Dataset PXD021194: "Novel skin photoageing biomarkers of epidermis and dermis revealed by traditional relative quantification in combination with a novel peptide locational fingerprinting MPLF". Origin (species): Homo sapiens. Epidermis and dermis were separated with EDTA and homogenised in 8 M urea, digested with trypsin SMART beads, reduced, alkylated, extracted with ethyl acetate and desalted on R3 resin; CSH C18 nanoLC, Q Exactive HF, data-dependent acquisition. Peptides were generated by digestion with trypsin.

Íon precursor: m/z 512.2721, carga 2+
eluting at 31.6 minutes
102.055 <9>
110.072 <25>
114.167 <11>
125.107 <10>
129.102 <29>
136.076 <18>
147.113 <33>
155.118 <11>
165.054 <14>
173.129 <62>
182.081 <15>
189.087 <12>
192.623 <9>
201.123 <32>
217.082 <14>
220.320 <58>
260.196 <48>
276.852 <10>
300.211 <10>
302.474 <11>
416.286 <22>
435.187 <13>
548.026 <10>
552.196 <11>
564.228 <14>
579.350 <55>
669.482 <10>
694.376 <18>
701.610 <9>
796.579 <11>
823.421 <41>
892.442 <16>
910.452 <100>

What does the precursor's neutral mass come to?
From (m/z − 1.00728) × 2 we get 1022.530 Da.

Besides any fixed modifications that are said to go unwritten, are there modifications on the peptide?
None to report.

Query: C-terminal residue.
It is lysine (K).

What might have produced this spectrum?
LSEDYGVLK
Conf.: secure, 99%
Close rivals: n/a

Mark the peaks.
imm. E at 102.055, y1-H2O at 129.102, imm. Y at 136.076, y1 at 147.113, a2 at 173.129, int(SE-CO) at 189.087, b2 at 201.123, int(SE) at 217.082, y2 at 260.196, y4 at 416.286, int(DYGV) at 435.187, y5 at 579.350, y6 at 694.376, y7 at 823.421, y8-H2O at 892.442, y8 at 910.452

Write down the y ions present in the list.
y1, y2, y4, y5, y6, y7 and y8.

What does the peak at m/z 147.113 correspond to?
The ion y1 gives the peak at m/z 147.113; it corresponds to the last residue (K), charge 1+.

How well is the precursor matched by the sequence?
The computed m/z is 512.2715; the error is therefore +1.2 ppm.